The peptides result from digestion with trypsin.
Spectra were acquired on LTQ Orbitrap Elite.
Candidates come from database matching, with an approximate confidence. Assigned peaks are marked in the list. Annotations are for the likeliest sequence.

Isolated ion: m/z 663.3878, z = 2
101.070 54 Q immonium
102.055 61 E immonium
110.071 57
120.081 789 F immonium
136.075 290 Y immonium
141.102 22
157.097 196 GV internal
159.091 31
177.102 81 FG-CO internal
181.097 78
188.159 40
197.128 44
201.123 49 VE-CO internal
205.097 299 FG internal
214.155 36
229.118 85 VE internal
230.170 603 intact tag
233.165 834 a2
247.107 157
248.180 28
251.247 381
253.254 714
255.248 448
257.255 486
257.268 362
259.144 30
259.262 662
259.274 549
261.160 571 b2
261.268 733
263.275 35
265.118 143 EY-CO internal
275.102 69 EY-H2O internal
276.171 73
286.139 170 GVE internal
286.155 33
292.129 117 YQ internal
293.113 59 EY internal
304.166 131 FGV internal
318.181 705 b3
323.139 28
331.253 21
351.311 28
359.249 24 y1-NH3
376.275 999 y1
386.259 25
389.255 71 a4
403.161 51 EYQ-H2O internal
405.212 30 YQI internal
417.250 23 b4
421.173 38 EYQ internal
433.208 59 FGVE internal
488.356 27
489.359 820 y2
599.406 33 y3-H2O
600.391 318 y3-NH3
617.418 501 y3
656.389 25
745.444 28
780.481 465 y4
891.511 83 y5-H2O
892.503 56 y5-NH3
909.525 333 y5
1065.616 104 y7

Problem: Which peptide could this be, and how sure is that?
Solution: IFGVEYQIK[TMT6plex]
Confidence: 0.99